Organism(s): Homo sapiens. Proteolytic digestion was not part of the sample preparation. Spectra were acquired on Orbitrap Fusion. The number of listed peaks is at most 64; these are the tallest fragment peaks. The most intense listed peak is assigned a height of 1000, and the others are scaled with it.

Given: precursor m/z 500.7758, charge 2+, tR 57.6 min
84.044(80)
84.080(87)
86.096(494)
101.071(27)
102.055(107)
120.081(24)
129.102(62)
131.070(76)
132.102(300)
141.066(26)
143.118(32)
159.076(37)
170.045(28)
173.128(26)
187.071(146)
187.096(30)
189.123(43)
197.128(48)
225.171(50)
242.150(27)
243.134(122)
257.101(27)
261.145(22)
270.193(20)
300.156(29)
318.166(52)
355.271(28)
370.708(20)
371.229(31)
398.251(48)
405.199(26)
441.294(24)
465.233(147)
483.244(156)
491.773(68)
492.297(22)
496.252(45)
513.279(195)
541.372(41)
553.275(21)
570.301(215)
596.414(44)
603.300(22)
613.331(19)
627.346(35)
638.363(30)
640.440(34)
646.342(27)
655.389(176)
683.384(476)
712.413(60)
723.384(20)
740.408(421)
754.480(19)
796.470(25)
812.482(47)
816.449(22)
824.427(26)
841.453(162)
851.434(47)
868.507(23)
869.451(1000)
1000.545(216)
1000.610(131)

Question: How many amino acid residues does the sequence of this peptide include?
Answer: Length: 9 residues.

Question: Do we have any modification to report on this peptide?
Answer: The answer is no.

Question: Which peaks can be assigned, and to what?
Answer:
84.044: imm(E-H2O)
86.096: imm(L/I)
101.071: imm(Q)
102.055: imm(E)
132.102: y1
159.076: int GE-CO
187.071: int GE
242.150: int IQ
243.134: y2-H2O
261.145: y2
270.193: b2
300.156: y3-H2O
318.166: y3
370.708: b7++
398.251: b3
491.773: prec-H2O++
496.252: b4-NH3
513.279: b4
553.275: b5-NH3
570.301: b5
603.300: y6
655.389: a6
683.384: b6
712.413: a7
723.384: b7-NH3
740.408: b7
841.453: a8
851.434: b8-H2O
869.451: b8
1000.545: prec

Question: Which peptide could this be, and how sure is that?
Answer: RIQDGLGEL (prob. 99%)

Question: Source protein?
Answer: Cullin-1 (CUL1, Q13616), residues 328 to 336.

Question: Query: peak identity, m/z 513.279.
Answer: m/z 513.279 corresponds to b4, i.e. the first 4 residues (RIQD), charge 1+.

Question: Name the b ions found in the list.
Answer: b2, b3, b4, b5, b6, b7 and b8.